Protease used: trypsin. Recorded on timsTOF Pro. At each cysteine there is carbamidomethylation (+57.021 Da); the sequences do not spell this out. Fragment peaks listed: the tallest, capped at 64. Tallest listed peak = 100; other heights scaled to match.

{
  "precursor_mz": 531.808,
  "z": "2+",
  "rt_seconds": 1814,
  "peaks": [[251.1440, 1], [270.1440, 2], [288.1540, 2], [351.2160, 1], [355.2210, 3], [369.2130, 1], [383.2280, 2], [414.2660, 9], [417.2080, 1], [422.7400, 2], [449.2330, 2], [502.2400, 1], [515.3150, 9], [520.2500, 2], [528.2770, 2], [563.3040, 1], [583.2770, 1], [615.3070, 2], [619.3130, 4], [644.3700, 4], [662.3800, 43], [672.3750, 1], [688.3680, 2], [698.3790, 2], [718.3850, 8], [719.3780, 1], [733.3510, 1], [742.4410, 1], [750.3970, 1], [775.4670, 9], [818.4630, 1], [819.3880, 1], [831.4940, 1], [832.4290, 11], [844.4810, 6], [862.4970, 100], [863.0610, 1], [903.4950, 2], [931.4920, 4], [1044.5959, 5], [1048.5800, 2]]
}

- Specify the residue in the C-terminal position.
  Residue: lysine (K).

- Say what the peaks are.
  y_4 = 414.2660, y_5 +T = 515.3150, y_6 +F = 662.3800, y_7 +L = 775.4670, y_8 +S = 862.4970, b_3 +SIS = 288.1540, y_6-H2O = 644.3700, y_8-H2O = 844.4810, b_3-H2O = 270.1440, b_4-H2O = 383.2280, int. TPVA = 369.2130, int. SLFT = 449.2330

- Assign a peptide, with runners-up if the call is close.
  #1 SISLFTPVAK - 99%